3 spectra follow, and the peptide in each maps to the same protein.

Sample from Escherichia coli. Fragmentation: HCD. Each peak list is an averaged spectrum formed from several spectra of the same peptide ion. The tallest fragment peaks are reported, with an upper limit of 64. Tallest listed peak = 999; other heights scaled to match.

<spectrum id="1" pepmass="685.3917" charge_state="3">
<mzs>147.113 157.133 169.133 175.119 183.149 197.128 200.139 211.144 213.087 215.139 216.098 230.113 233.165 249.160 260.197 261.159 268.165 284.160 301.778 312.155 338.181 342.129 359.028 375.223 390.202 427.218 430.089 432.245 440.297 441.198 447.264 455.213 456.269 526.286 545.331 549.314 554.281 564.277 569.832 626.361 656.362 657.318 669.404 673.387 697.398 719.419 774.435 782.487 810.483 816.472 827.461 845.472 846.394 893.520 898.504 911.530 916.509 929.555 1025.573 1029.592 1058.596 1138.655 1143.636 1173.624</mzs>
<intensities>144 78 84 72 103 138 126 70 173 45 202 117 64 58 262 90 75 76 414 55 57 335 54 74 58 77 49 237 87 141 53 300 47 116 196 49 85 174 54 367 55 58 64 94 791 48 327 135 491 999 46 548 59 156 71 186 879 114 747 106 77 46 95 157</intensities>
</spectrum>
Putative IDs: {"RLAVGEALTNIAATQIGDIK": "99%"}
Assignments: y9 = 916.509 | b7 = 697.398 | b10 = 1025.573 | y8 = 845.472 | b8 = 810.483 | b6 = 626.361 | y7 = 774.435 | y2 = 260.197 | y4 = 432.245 | int(TN) = 216.098 | y5 = 545.331 | b9 = 911.530 | b9-H2O = 893.520 | y1 = 147.113 | int(LT-H2O) = 197.128 | a8 = 782.487 | int(TQ) = 230.113 | y10 = 1029.592 | y11 = 1143.636 | y6 = 673.387 | b4 = 440.297 | y3 = 375.223 | y9-H2O = 898.504 | a7 = 669.404 | y6-NH3 = 656.362 | b11^2 = 569.832 | b9-H2O^2 = 447.264 | b9^2 = 456.269 | y8-H2O = 827.461 | b11 = 1138.655 | int(LT) = 215.139

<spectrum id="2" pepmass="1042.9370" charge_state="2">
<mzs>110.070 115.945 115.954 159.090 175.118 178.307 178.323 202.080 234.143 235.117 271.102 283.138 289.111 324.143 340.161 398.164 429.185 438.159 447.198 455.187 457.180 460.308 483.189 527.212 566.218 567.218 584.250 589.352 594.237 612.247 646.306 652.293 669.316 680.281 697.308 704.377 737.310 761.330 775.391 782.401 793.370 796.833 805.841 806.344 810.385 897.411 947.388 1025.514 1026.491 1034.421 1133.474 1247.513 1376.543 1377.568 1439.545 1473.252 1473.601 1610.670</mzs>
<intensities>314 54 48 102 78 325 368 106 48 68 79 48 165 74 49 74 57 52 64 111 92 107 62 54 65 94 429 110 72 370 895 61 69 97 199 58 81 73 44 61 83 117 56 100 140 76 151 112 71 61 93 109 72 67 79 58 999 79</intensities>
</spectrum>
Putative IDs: {"SNSWHPENWGEDGPWMR": "99%"}
Assignments: y12 = 1473.601 | y5 = 646.306 | a5 = 584.250 | b5 = 612.247 | H immonium = 110.070 | b3 = 289.111 | y8 = 947.388 | y13-H2O^2 = 796.833 | y10 = 1247.513 | b2 = 202.080 | W immonium = 159.090 | y13^2+i = 806.344 | y9 = 1133.474 | b4-H2O = 457.180 | y12^2 = 737.310 | b3-H2O = 271.102 | b12 = 1439.545 | y13 = 1610.670 | y1 = 175.118 | int(WH) = 324.143 | y6 = 761.330 | b5-H2O = 594.237 | y11 = 1376.543 | int(HP) = 235.117 | y11+i = 1377.568 | prec-NH3^2 = 1034.421 | y13^2 = 805.841 | int(PENW) = 527.212

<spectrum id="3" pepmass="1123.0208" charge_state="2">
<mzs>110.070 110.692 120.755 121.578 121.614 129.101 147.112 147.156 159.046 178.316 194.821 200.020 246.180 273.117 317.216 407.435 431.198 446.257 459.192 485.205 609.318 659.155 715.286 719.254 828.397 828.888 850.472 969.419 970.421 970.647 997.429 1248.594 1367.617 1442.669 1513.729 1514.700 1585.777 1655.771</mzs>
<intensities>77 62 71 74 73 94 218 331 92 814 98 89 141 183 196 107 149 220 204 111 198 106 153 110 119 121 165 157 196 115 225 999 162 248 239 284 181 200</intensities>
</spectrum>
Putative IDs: {"SANWMAAAGHPGEDAGLYEAVK": "99%"}
Assignments: y12 = 1248.594 | y14 = 1442.669 | y15 = 1513.729 | b10 = 997.429 | y4 = 446.257 | y1 = 147.112 | b4 = 459.192 | y17 = 1655.771 | y5 = 609.318 | y3 = 317.216 | b3 = 273.117 | y8 = 850.472 | y13-H2O = 1367.617 | a10 = 969.419 | b7-NH3 = 715.286 | a4 = 431.198 | y2 = 246.180 | y17^2+i = 828.888 | y17^2 = 828.397 | y1-H2O = 129.101 | H immonium = 110.070

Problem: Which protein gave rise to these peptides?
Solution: Phosphoribosylformylglycinamidine synthase (purL, P15254).

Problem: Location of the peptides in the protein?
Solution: RLAVGEALTNIAATQIGDIK (713-732), SANWMAAAGHPGEDAGLYEAVK (737-758), SNSWHPENWGEDGPWMR (1269-1285).

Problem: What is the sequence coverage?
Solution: They cover 5% of the protein, 59 of its 1295 residues.